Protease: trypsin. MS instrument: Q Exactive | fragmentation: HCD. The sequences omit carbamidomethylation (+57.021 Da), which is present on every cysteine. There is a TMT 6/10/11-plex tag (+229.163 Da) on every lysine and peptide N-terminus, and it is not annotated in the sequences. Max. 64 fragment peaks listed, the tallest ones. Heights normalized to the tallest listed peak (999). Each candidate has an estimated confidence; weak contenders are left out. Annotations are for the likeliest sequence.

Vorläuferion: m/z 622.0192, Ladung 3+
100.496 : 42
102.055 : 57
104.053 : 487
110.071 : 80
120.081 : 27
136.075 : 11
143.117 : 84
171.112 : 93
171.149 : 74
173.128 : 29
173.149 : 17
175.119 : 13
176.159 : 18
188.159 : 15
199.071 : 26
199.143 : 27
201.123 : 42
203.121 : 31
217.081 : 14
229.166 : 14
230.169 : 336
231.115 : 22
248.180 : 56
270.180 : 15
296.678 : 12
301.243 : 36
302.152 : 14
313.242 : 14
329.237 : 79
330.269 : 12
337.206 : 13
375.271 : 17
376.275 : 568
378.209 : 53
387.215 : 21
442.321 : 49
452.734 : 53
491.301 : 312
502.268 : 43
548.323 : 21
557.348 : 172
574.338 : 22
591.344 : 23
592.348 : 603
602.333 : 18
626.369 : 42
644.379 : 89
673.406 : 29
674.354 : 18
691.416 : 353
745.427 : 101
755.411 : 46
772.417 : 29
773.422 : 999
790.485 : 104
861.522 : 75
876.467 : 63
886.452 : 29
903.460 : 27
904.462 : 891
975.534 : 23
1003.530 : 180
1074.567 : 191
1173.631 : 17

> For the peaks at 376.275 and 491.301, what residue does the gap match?
Observed 115.026, residue mass 115.027, matched to aspartate (D).

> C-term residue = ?
It is lysine (K).

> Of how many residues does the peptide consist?
The peptide is 13 residues long.

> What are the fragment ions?
imm(E) at 102.055, imm(M) at 104.053, internal VA-CO at 143.117, internal VA at 171.112, internal VV-CO at 171.149, internal VT-CO at 173.128, internal SE-H2O at 199.071, internal VV at 199.143, internal VT at 201.123, internal MV-CO at 203.121, internal SE at 217.081, tag ion at 230.169, internal MV at 231.115, internal VAV at 270.180, y3++ at 296.678, a1 at 301.243, internal MVA at 302.152, b1 at 329.237, y4-H2O++ at 337.206, y1 at 376.275, b2 at 442.321, y2 at 491.301, b3 at 557.348, y3-H2O at 574.338, y3 at 592.348, b4-H2O at 626.369, b4 at 644.379, y4-H2O at 673.406, y4 at 691.416, a5 at 745.427, b5-H2O at 755.411, b5 at 773.422, y5 at 790.485, y6 at 861.522, a6 at 876.467, b6-H2O at 886.452, b6 at 904.462, a7 at 975.534, b7 at 1003.530, b8 at 1074.567, b9 at 1173.631

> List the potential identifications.
1) VLDSEMVAVVTDK (confidence 99%)

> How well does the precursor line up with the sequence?
Theoretical m/z = 622.0216, thus error = -3.8 ppm.